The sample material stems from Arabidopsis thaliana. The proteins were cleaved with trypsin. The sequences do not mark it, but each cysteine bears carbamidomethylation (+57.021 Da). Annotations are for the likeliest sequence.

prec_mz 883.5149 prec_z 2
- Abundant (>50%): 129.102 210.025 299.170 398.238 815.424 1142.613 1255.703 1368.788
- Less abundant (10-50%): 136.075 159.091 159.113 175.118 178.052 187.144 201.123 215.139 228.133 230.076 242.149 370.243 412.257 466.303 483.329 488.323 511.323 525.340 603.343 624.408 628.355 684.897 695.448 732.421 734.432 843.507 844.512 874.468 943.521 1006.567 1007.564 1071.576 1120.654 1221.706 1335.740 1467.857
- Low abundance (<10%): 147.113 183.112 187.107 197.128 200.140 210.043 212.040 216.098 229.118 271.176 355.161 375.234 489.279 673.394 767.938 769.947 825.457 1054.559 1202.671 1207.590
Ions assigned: y7 (815.424), y10 (1142.613), y11 (1255.703), b4 (299.170), b5 (398.238), a2 (129.102), y12 (1368.788), y9 (1071.576), y8 (943.521), b6 (511.323), a5 (370.243), b3 (228.133), y4 (488.323), y1 (175.118), y5 (603.343), b7 (624.408), VAA internal (242.149), y12(2+) (684.897), y11(2+) (628.355), a6 (483.329), LS internal (201.123), y13 (1467.857), b8 (695.448), y13(2+) (734.432), y3 (375.234), y14(2+) (769.947), a4 (271.176), LS-H2O internal (183.112), DL internal (229.118), a3 (200.140), y9-NH3 (1054.559)
Best match: GVAAVILAQKPDDLLSR (0.99)
PTMs: none
Mass error: +3.1 ppm
Residues whose order the peaks leave open: G1-A3, P11-D12, L15-S16